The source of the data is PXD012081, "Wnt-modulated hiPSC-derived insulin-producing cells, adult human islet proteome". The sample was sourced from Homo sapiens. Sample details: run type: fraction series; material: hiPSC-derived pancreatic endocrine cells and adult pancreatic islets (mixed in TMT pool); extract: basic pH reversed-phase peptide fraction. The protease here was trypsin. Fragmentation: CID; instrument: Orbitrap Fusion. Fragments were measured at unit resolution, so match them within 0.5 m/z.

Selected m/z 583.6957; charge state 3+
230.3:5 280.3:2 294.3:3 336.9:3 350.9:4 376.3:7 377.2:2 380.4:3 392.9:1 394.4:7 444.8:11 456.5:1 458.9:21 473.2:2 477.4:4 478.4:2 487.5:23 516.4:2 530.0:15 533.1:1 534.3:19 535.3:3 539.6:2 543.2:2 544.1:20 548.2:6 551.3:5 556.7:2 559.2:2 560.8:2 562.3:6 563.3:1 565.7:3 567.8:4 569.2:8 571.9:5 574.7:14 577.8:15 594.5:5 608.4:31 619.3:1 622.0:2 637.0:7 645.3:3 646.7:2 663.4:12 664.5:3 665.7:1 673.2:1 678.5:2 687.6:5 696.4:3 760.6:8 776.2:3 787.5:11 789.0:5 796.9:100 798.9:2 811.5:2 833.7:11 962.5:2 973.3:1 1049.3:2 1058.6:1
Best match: [+229.1629]-K[+229.1629]LSEGLEGTK[+229.1629] (prob. 0.99)
Modified residues: a TMT 6/10/11-plex tag on the N-terminus, a TMT 6/10/11-plex tag on K1 and a TMT 6/10/11-plex tag on K10
Formula: C69[13C]12H140N15[15N]3O23
Monoisotopic mass: 1748.0652 Da
Share of listed intensity explained: 47%
Bonds covered: 9 of 9
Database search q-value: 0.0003
Protein's organism: Homo sapiens
Measured neutral mass: 1748.065 Da
Residues the ladder does not order: none
Fragment assignments: b1++ at 294.3; b2++ at 350.9; y1 at 376.3; y1 M+1 at 377.2; b3++ at 394.4; b4++ at 458.9; y2 at 477.4; y2 M+1 at 478.4; b5++ at 487.5; y3 at 534.3; y3 M+1 at 535.3; b6++ at 544.1; prec-H2O+++ at 577.8; b7++ at 608.4; b8++ at 637.0; y4-H2O at 645.3; y4 at 663.4; y4 M+1 at 664.5; b9-H2O++ at 678.5; b9++ at 687.6; b3 at 787.5; y6 at 833.7; y7 at 962.5